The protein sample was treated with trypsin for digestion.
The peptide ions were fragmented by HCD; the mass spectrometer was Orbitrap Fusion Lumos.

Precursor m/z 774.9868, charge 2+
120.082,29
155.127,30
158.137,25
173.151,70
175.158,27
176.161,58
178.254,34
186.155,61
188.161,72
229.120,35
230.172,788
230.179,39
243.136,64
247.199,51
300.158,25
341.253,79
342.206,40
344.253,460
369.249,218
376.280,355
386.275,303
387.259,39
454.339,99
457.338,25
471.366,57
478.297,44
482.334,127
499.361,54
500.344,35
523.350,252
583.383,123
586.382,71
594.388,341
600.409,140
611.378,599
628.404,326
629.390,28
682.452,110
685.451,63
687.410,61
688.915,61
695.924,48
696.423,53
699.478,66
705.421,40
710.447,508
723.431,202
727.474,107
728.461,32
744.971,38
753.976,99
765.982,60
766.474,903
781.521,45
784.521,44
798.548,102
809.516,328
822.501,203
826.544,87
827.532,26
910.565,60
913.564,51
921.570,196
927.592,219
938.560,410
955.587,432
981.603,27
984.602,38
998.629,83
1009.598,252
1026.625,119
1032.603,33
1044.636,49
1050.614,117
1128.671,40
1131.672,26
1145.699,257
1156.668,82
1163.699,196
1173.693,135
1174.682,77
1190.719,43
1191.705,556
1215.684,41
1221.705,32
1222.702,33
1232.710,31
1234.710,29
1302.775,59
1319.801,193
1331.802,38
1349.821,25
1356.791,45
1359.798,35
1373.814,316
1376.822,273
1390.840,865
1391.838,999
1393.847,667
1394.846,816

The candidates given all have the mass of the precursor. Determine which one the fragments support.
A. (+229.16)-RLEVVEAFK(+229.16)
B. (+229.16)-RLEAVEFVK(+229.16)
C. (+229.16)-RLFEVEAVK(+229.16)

A, peptide (+229.16)-RLEVVEAFK(+229.16). Matched b and y ions by option: 17 for A, 8 for B and 6 for C.

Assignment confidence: high, 99%
What each peak is: precursor-17^2+ (766.474); cleaved tag (230.172); b3-17 (611.378); b4-17 (710.447); b6 (955.587); b6-17 (938.560); y1 (376.280); y3 (594.388); b5-17 (809.516); b3 (628.404); b1 (386.275); y8-18 (1145.699); y2 (523.350); b7-17 (1009.598); a6 (927.592); y5 (822.501); y4 (723.431); y6 (921.570); y8 (1163.699); a3 (600.409); b8 (1173.693); b2-17 (482.334); b7 (1026.625); y7 (1050.614); b4 (727.474); a5 (798.548); b5 (826.544); a7 (998.629); b8-17 (1156.668); a4 (699.478); internal LE (243.136); precursor-18^2+ (765.982); a2 (471.366); b2 (499.361); b6^2+ (478.297); internal LEV (342.206); y4-18 (705.421); internal EV (229.120); y7-18 (1032.603); imm(F) (120.082); internal VEA (300.158)